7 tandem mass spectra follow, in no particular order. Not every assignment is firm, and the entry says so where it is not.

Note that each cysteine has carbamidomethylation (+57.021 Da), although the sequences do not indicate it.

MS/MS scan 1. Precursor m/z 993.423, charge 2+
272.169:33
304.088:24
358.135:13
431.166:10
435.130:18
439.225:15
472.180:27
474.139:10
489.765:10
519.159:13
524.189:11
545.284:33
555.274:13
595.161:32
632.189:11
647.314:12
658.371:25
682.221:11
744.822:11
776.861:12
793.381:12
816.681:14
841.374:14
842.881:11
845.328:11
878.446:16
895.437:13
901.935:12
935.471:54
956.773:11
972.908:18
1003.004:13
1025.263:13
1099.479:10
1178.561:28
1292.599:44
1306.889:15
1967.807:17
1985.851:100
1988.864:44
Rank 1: GDMMCVNQN[Deamidated]GGYLCIPR
Estimated probability: 0.95
Modifications: deamidation on N9
Explained intensity: 36%
Taxon: Mus musculus
Fragment ions:
| m/z | ion |
|---|---|
| 272.17 | y2 |
| 358.14 | int. NQN[Deamidated] |
| 435.13 | b4 |
| 545.28 | y4 |
| 595.16 | b5 |
| 658.37 | y5 |
| 878.45 | y7 |
| 935.47 | y8 |
| 1178.56 | y10 |
| 1292.60 | y11 |

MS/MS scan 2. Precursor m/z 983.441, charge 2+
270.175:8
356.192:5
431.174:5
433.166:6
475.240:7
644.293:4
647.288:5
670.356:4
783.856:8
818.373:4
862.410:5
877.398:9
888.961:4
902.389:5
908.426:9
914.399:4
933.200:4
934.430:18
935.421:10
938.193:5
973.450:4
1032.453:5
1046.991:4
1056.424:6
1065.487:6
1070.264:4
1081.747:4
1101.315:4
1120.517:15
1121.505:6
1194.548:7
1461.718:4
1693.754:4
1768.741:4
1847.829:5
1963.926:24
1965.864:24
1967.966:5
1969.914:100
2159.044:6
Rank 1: MVSDINN[Deamidated]AWGCLEQAEK
Estimated probability: 0.30
Could also be: MVSDIN[Deamidated]NAWGCLEQAEK (confidence 0.25)
Too few site-determining ions to place the modification firmly.
Fragment ions, assuming the first:
| m/z | ion |
|---|---|
| 877.40 | y7 |
| 934.43 | y8 |
| 1032.45 | b9 |
| 1120.52 | y9 |
| 1965.86 | prec |

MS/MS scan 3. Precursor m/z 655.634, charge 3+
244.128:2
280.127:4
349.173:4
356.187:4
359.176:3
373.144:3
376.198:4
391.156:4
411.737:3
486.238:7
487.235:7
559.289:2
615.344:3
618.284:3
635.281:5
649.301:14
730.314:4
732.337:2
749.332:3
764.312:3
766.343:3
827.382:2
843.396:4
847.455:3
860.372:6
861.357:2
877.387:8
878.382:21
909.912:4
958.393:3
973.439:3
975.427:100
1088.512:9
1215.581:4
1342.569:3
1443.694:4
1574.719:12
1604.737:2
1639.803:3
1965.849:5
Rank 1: FN[Deamidated]QMLNQIPNDYHSSR
Estimated probability: 0.85
Could also be: FNQ[Deamidated]MLNQIPNDYHSSR (confidence 0.10)
Too few site-determining ions to place the modification firmly.
Modifications: deamidation on N2
Explained intensity: 76%
Taxon: Mus musculus
Fragment ions, assuming the first:
| m/z | ion |
|---|---|
| 359.18 | int. MLN |
| 373.14 | b3-H2O |
| 391.16 | b3 |
| 486.24 | y4 |
| 487.24 | int. QMLN |
| 635.28 | b5 |
| 649.30 | y5 |
| 749.33 | b6 |
| 843.40 | y14-NH3 2+ |
| 860.37 | b7-NH3 |
| 861.36 | y7-NH3 |
| 877.39 | b7 |
| 878.38 | y7 |
| 958.39 | y8-NH3 |
| 973.44 | b8-NH3 |
| 975.43 | y8 |
| 1088.51 | y9 |
| 1443.69 | y12 |
| 1574.72 | y13 |

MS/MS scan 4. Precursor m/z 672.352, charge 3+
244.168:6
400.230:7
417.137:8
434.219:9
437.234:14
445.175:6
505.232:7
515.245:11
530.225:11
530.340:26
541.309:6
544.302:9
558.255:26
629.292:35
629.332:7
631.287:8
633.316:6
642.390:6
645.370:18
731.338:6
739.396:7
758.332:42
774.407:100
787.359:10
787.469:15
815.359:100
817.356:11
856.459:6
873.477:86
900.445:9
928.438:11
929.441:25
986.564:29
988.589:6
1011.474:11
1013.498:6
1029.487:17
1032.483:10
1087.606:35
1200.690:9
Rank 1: M[Oxidation]SD[Dehydrated]ILAEGITIVEDINKR
Estimated probability: 0.50
Could also be: M[Oxidation]S[Dehydrated]DILAEGITIVEDINKR (confidence 0.35)
Too few site-determining ions to place the modification firmly.
Taxon: Mus musculus
Fragment ions, assuming the first:
| m/z | ion |
|---|---|
| 400.23 | y3-NH3 |
| 445.18 | b4 |
| 530.34 | y4 |
| 544.30 | y9 2+ |
| 558.26 | b5 |
| 629.29 | b6 |
| 645.37 | y5 |
| 758.33 | b7 |
| 774.41 | y6 |
| 787.36 | a8 |
| 815.36 | b8 |
| 856.46 | y7-NH3 |
| 873.48 | y7 |
| 900.45 | a9 |
| 928.44 | b9 |
| 986.56 | y8 |
| 1011.47 | b10-H2O |
| 1029.49 | b10 |
| 1087.61 | y9 |
| 1200.69 | y10 |

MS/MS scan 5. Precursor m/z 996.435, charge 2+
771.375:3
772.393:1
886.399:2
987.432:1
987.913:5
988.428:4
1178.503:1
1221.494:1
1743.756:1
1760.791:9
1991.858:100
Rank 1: CAPNNKEEYN[Deamidated]GYTGAFR
Estimated probability: 0.90
Modifications: deamidation on N10
Explained intensity: 96%
Fragment ions:
| m/z | ion |
|---|---|
| 771.38 | y7 |
| 886.40 | y8 |
| 987.43 | prec-H2O 2+ |
| 987.91 | prec-NH3 2+ |
| 1178.50 | y10 |
| 1221.49 | b10 |
| 1743.76 | y15-NH3 |
| 1760.79 | y15 |
| 1991.86 | prec |

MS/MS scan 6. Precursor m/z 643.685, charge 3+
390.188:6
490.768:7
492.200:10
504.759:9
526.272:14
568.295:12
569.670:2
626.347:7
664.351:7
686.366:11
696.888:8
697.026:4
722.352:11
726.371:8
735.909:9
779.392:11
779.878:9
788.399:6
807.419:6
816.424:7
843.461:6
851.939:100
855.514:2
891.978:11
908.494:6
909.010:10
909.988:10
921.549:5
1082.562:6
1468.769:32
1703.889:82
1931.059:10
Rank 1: LIAYPIAVEALSLIYNK with a calcium ion in place of two protons (+37.947 Da); the site is not settled
Estimated probability: 0.40
Fragment ions:
| m/z | ion |
|---|---|
| 568.30 | y15 3+ |
| 686.37 | y12 2+ |
| 726.37 | y13-NH3 2+ |
| 807.42 | y14-H2O 2+ |
| 816.42 | y14 2+ |
| 851.94 | y15 2+ |
| 908.49 | y16 2+ |
| 921.55 | y8 |
| 1468.77 | y13 |

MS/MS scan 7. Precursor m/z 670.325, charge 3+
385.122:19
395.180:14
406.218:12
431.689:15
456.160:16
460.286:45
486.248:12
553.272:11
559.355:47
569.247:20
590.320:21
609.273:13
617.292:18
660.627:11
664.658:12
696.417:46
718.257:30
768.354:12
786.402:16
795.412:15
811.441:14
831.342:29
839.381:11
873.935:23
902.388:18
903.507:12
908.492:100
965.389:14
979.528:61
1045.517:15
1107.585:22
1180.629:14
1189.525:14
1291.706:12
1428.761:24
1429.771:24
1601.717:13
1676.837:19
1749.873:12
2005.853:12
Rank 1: DFASCHLAQAPN[Deamidated]HVVVSR
Estimated probability: 0.99
Modifications: deamidation on N12
Explained intensity: 57%
Fragment ions:
| m/z | ion |
|---|---|
| 460.29 | y4 |
| 559.36 | y5 |
| 696.42 | y6 |
| 718.26 | b6 |
| 811.44 | y7 |
| 831.34 | b7 |
| 873.94 | y16 2+ |
| 902.39 | b8 |
| 908.49 | y8 |
| 979.53 | y9 |
| 1107.59 | y10 |
| 1291.71 | y12 |
| 1428.76 | y13 |
| 1429.77 | y13 isotope |

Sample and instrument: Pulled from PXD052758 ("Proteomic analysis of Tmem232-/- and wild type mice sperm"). Material from Mus musculus was analysed. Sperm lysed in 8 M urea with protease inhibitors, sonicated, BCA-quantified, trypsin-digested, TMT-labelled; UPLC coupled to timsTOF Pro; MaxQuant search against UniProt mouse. The digest was prepared with trypsin. Mass spectrometer: timsTOF Pro. Fragments with a clear isotope pattern were recalculated as singly charged ions.